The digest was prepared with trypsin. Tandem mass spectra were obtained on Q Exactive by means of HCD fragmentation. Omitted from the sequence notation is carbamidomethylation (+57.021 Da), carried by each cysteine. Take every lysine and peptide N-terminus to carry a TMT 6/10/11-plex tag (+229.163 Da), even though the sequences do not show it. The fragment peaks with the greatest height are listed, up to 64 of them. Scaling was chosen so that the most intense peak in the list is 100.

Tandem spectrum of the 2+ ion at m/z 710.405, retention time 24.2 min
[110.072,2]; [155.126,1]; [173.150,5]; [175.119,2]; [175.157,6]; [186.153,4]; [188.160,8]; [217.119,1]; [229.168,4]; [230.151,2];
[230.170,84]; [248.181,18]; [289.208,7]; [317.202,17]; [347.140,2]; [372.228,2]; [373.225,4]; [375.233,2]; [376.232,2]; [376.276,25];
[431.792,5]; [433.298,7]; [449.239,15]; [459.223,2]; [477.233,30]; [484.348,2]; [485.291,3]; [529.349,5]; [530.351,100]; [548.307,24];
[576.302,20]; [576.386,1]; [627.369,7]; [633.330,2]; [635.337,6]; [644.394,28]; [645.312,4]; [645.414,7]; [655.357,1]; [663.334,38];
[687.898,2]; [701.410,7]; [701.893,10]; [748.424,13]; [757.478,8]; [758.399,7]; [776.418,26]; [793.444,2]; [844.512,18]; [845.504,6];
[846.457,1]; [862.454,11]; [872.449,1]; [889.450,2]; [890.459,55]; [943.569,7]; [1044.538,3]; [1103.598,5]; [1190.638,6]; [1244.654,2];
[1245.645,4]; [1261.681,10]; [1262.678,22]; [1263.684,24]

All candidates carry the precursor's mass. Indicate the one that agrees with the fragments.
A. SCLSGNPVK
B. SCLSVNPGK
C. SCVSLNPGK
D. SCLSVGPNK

C, which is SCVSLNPGK. Totals of matched b and y ions: 7 for A, 12 for B, 14 for C and 9 for D.

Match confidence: high
Peak annotations: 230.170 -> tag ion; 289.208 -> a1; 317.202 -> b1; 347.140 -> internal CVS; 376.276 -> y1; 433.298 -> y2; 449.239 -> a2; 459.223 -> b2-H2O; 477.233 -> b2; 530.351 -> y3; 548.307 -> a3; 576.302 -> b3; 627.369 -> y4-NH3; 635.337 -> a4; 644.394 -> y4; 663.334 -> b4; 701.893 -> precursor-NH3^2+; 748.424 -> a5; 757.478 -> y5; 776.418 -> b5; 844.512 -> y6; 872.449 -> b6-H2O; 890.459 -> b6; 943.569 -> y7; 1044.538 -> b8